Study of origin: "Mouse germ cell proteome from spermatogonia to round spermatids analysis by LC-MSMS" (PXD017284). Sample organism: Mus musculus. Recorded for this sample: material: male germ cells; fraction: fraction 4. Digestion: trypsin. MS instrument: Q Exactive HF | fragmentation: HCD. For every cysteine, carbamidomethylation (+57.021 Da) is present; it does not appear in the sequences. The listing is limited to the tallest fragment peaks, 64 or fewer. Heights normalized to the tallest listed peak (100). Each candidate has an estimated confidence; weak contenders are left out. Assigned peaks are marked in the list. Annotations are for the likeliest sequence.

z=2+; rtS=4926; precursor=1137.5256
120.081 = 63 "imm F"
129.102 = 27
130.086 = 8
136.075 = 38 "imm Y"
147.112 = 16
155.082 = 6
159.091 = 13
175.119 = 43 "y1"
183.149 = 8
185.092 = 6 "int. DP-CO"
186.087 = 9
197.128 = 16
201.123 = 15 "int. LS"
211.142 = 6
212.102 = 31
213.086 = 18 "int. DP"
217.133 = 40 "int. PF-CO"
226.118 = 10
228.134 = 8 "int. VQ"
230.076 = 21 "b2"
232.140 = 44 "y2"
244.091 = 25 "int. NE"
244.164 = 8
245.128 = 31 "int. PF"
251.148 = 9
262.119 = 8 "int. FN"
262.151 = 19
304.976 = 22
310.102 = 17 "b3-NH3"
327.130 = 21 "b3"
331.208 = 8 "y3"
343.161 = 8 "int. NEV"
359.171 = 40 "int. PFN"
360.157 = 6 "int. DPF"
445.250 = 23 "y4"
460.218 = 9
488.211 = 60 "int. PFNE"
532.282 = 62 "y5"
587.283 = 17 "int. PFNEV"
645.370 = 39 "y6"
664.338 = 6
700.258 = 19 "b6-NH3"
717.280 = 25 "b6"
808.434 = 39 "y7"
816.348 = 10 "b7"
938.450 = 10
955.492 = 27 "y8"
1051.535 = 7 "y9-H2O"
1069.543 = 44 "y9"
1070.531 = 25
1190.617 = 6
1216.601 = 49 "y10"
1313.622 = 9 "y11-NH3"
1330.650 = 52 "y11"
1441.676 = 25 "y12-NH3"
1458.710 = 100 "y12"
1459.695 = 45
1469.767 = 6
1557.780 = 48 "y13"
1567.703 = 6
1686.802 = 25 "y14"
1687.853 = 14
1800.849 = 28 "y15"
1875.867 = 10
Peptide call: NDPFNEVQNFNFYLSNVGR - 99%
Calculated monoisotopic mass: 2273.0501 Da | Precursor error: -5.9 ppm | Share of listed intensity explained: 77% | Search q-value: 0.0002 | Protein match: RNA polymerase II elongation factor ELL2 (Ell2, Q3UKU1) | Observed mass: 2273.037 Da | Order not shown by the fragments: N1-D2